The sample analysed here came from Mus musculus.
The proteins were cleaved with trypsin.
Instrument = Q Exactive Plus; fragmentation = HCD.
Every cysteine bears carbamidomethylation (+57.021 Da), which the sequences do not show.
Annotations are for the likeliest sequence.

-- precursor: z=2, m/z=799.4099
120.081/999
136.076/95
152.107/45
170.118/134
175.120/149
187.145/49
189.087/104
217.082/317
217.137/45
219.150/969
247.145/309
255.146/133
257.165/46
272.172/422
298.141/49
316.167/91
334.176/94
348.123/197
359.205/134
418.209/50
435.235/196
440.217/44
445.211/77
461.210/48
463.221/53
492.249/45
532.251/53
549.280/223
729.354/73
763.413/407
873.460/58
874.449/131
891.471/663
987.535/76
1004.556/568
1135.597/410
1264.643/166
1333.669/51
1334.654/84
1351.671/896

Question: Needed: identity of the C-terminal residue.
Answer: Arginine [R].

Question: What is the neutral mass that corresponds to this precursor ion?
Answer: By the relation M = (m/z − 1.00728) × 2, M is 1596.805 Da.

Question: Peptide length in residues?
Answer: A total of 12 residues.

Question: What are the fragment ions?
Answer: 120.08 = immonium F; 136.08 = immonium Y; 175.12 = y1; 189.09 = int SE-CO; 217.08 = int SE; 219.15 = a2; 247.15 = b2; 255.15 = y2-NH3; 272.17 = y2; 316.17 = b3-H2O; 334.18 = b3; 348.12 = int SEM; 418.21 = y3-NH3; 435.24 = y3; 445.21 = b4-H2O; 461.21 = int SEML; 463.22 = b4; 492.25 = int K[+86.0368]NY; 532.25 = y4-NH3; 549.28 = y4; 763.41 = y5; 874.45 = y6-NH3; 891.47 = y6; 987.54 = y7-NH3; 1004.56 = y7; 1135.60 = y8; 1264.64 = y9; 1333.67 = y10-H2O; 1334.65 = y10-NH3; 1351.67 = y10

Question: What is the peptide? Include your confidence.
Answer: FVSEMLQK[+86.0368]NYPR
Conf.: 90%

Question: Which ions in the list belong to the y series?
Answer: y1, y2, y3, y4, y5, y6, y7, y8, y9 and y10.